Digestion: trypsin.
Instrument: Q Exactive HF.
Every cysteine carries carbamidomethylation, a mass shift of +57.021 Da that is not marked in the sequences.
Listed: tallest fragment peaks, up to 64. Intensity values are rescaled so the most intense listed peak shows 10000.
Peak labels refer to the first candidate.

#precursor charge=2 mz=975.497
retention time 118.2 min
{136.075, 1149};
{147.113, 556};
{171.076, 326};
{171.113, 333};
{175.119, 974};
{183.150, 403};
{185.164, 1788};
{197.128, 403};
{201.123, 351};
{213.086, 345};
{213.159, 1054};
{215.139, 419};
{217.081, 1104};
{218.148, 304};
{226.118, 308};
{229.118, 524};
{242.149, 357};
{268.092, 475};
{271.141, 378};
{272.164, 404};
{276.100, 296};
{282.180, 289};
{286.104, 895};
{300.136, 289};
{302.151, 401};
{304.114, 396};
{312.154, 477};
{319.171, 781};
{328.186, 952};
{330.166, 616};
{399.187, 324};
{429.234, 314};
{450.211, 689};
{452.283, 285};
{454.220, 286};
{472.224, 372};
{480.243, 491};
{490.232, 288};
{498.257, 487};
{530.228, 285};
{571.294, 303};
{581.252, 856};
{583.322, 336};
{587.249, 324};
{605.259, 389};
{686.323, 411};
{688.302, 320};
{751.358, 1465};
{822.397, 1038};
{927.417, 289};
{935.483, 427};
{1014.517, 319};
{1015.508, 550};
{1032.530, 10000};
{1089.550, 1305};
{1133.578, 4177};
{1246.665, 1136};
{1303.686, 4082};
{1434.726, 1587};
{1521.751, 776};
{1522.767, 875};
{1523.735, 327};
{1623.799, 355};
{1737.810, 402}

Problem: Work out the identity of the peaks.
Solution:
175.119 → y1 +R
319.171 → y3 +GS
450.211 → y4 +M
581.252 → y5 +M
751.358 → y7 +GL
822.397 → y8 +A
935.483 → y9 +L
1032.530 → y10 +P
1133.578 → y11 +T
1246.665 → y12 +L
1303.686 → y13 +G
1434.726 → y14 +M
1521.751 → y15 +S
213.159 → b2 +VL
328.186 → b3 +D
429.234 → b4 +T
1015.508 → b10
1014.517 → y10-H2O
498.257 → b5-H2O
686.323 → b7-H2O
185.164 → a2
171.113 → internal GL
197.128 → internal LT-H2O
201.123 → internal LD-CO
215.139 → internal LT
217.081 → internal DT
229.118 → internal LD
242.149 → internal LAG
276.100 → internal SMG
282.180 → internal PLA
286.104 → internal DTS-H2O
302.151 → internal MGL
304.114 → internal DTS
312.154 → internal LDT-H2O
330.166 → internal LDT
452.283 → internal PLAGL
583.322 → internal PLAGLM
1522.767 → y15 isotope

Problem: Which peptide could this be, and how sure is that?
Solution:
- VLDTSMGLTPLAGLMMGSR - 99%